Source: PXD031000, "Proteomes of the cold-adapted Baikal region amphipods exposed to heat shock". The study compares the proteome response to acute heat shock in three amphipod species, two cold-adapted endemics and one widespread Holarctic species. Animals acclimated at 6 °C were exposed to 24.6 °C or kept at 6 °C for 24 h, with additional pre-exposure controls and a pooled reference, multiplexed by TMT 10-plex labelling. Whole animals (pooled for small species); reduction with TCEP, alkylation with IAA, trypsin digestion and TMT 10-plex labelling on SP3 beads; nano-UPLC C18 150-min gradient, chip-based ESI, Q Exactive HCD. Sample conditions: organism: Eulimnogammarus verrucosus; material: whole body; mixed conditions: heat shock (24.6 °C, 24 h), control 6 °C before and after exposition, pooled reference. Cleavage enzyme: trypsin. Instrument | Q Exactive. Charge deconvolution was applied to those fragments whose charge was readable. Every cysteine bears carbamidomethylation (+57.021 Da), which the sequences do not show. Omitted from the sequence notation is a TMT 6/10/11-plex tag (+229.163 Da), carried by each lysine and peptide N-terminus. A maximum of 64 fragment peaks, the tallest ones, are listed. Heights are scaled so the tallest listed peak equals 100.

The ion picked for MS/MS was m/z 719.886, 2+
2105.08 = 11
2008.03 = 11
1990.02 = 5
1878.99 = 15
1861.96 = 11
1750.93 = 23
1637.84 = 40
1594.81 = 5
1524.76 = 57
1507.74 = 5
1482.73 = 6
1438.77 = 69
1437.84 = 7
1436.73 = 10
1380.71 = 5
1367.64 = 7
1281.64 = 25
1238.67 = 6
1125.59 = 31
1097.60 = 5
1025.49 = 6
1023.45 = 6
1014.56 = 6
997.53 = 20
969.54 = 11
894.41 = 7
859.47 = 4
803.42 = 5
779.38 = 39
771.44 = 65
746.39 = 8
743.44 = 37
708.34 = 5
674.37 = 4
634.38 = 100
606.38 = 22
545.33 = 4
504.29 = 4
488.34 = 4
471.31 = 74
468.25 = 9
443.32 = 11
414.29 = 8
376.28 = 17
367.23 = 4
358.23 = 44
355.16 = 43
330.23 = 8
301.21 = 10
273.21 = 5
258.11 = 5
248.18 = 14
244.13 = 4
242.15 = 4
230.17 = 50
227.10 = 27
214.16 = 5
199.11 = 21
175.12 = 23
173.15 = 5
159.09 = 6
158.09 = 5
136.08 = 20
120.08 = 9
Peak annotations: y1 +K = 376.28; y6 = 1025.49; b1 +A = 301.21; b2 +I = 414.29; b3 +M = 545.33; b4 +E = 674.37; b5 +E = 803.42; a1 = 273.21; parent = 1438.77; whole tag = 230.17
Peptide matches:
* AIMEEMEK (0.90)
Share of listed intensity explained: 15%
Bond coverage: 6 of 7
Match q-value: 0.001